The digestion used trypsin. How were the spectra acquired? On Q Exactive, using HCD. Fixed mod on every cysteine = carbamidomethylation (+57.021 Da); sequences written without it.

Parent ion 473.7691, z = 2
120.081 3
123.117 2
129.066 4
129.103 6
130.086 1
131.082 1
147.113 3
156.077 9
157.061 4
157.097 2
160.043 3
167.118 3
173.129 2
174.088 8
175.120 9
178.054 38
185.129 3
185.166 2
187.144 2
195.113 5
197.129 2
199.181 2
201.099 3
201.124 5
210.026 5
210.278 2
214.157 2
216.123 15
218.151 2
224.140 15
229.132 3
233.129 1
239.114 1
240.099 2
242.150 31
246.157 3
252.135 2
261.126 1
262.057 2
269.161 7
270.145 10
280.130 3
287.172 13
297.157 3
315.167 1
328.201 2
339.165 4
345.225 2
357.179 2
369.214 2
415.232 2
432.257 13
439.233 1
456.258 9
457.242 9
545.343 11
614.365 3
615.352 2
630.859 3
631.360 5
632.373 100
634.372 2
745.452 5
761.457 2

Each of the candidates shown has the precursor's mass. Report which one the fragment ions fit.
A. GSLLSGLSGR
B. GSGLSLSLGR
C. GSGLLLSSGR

Select B (GSGLSLSLGR). Matched b and y ion counts: 2 for A, 7 for B and 4 for C.

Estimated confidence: confident
Peaks accounted for:
174.088 a(3)
175.120 y(1)
287.172 a(4)
297.157 b(4)-H2O
315.167 b(4)
328.201 y(3)-NH3
345.225 y(3)
415.232 y(4)-NH3
432.257 y(4)
545.343 y(5)
614.365 y(6)-H2O
615.352 y(6)-NH3
632.373 y(6)
745.452 y(7)